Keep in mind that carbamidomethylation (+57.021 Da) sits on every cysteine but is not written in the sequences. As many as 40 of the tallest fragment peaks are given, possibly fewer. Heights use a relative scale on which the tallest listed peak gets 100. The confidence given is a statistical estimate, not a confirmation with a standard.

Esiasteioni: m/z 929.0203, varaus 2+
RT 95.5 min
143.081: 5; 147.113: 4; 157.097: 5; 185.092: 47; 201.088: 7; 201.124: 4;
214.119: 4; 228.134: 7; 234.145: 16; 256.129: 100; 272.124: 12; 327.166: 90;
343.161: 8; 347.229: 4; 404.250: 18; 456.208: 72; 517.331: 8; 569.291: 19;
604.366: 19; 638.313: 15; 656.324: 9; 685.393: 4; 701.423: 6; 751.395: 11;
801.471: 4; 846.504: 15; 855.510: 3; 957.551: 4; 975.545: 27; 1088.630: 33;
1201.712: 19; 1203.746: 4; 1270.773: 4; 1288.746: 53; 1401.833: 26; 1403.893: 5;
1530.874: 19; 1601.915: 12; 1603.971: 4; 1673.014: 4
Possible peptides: {"(ac)-AAAAELSLLEK(gg)SLGLSK": "99%"}
PTMs: acetylation on the N-terminus and a diglycine remnant of ubiquitin on K11 | Molecular formula: C81H141N21O28 | Calculated mass: 1856.0255 Da | Mass error: +0.3 ppm | Explained intensity: 95% | Bond coverage: 15 of 16 | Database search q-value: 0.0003 | Organism: Homo sapiens
Peak labels: 143.081 = int. AA; 147.113 = y1; 157.097 = a2; 185.092 = b2; 201.088 = int. AE; 201.124 = int. LS; 214.119 = int. AAA; 228.134 = a3; 234.145 = y2; 256.129 = b3; 272.124 = int. AAE; 327.166 = b4; 343.161 = int. AAAE; 347.229 = y3; 404.250 = y4; 456.208 = b5; 517.331 = y5; 569.291 = b6; 604.366 = y6; 638.313 = b7-H2O; 656.324 = b7; 701.423 = y12++; 751.395 = b8-H2O; 846.504 = y7; 975.545 = y8; 1088.630 = y9; 1201.712 = y10; 1288.746 = y11; 1401.833 = y12; 1530.874 = y13; 1601.915 = y14

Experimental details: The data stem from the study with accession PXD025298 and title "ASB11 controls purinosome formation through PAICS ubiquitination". This one is from Homo sapiens. The sample: material: kidney cells; treatment: proteasome inhibitor MG132; dose: 1 mM; time: 16 hours; medium: SILAC DMEM with 10% dialyzed fetal bovine serum; extract: K-ε-GG ubiquitin remnant peptide enrichment; method: SILAC (heavy Arg10/Lys6 vs light), Orbitrap Elite; silac mix: ASB11 overexpression (heavy) vs empty vector (light). The protein sample was treated with trypsin for digestion. The peptide ions were fragmented by HCD.